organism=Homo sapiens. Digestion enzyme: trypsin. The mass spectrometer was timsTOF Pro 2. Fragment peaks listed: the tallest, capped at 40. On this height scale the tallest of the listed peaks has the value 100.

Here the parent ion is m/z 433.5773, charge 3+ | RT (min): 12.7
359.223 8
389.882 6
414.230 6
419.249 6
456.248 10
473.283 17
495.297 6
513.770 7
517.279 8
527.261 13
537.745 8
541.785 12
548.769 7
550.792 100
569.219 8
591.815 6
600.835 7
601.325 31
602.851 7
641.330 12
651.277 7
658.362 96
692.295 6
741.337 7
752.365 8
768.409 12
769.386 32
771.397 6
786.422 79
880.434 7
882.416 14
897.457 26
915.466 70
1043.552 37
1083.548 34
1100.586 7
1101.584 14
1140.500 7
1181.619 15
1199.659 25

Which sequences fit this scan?
VVGKEQGQNLAR
Est. probability: 99%

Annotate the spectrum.
473.283 y4, 658.362 y6, 786.422 y7, 915.466 y8, 1043.552 y9, 1100.586 y10, 550.792 y10 2+, 1199.659 y11, 456.248 y4-NH3, 641.330 y6-NH3, 769.386 y7-NH3, 897.457 y8-H2O, 513.770 y9-NH3 2+, 1083.548 y10-NH3, 541.785 y10-H2O 2+, 1181.619 y11-H2O, 591.815 y11-NH3 2+, 495.297 b5-H2O

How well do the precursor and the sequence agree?
Taking 433.5774 as the calculated m/z, the error equals -0.1 ppm.

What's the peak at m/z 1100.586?
mz=1100.586; ion=y10; description=the last 10 residues (GKEQGQNLAR), charge 1+

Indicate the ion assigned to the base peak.
At m/z 550.792: y10 2+, corresponding to the last 10 residues (GKEQGQNLAR), charge 2+.